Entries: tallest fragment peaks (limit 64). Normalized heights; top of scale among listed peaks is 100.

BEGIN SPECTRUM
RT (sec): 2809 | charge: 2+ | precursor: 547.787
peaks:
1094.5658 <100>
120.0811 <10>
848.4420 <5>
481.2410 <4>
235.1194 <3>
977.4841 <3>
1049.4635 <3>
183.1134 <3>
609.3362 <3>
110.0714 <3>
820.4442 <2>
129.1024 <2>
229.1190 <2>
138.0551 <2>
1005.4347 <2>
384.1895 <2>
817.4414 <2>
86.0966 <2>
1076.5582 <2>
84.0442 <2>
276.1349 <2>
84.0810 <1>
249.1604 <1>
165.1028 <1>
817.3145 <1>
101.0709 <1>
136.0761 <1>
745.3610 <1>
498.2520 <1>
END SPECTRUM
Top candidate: (-17.03)-QVFQKPHEV, very high
Molecular formula: C51H75N13O14 | Theoretical neutral mass: 1093.5556 Da | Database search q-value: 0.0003 | Observed mass: 1093.559 Da | Order taken from the database: Q1-Q4
Explained peaks: 84.0442: a_1 | 84.0810: Imm-K-NH3 | 101.0709: Imm-Q | 110.0714: Imm-H | 120.0811: Imm-F | 183.1134: a_2 | 229.1190: y_2-H2O | 384.1895: y_3 | 481.2410: y_4 | 609.3362: y_5 | 820.4442: a_7 | 848.4420: b_7 | 977.4841: b_8 | 1094.5658: precursor

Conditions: Derived from Homo sapiens. The workflow contained no protease digestion step. Acquisition was done on Orbitrap Fusion.